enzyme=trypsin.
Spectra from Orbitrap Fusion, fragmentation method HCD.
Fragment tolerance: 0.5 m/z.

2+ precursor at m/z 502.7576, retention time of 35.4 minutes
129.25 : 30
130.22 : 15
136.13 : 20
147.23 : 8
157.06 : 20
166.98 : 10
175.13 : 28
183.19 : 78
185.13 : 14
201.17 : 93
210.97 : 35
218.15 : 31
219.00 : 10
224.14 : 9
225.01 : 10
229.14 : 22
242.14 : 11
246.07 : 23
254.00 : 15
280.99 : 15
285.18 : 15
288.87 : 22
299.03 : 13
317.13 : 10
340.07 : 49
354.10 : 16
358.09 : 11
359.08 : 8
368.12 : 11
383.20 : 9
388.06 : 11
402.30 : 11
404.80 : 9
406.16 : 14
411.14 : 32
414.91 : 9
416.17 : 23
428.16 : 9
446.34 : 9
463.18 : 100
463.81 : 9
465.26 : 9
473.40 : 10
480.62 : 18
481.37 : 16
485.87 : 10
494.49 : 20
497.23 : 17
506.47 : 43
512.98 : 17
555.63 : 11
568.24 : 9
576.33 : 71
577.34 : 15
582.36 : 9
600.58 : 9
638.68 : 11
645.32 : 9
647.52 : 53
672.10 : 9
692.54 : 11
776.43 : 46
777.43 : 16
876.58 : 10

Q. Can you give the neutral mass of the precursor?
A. 1003.501 Da; that is (m/z − 1.00728) times 2.

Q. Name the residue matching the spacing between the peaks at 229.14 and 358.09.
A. Peak-to-peak difference 128.95; matches glutamate (E), residue mass 129.04.

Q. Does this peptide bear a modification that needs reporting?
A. Negative.

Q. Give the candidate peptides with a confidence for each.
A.
  EVEALGGMAK (confidence 0.99)

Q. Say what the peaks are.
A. {"147.23": "y1", "201.17": "a2", "218.15": "y2", "229.14": "b2", "288.87": "y6++", "340.07": "b3-H2O", "358.09": "b3", "406.16": "y4", "411.14": "b4-H2O", "463.18": "y5", "576.33": "y6", "577.34": "y6 iso1", "647.52": "y7", "776.43": "y8", "777.43": "y8 iso1"}

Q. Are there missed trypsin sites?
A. Zero.

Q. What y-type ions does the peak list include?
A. y1, y2, y4, y5, y6, y7 and y8.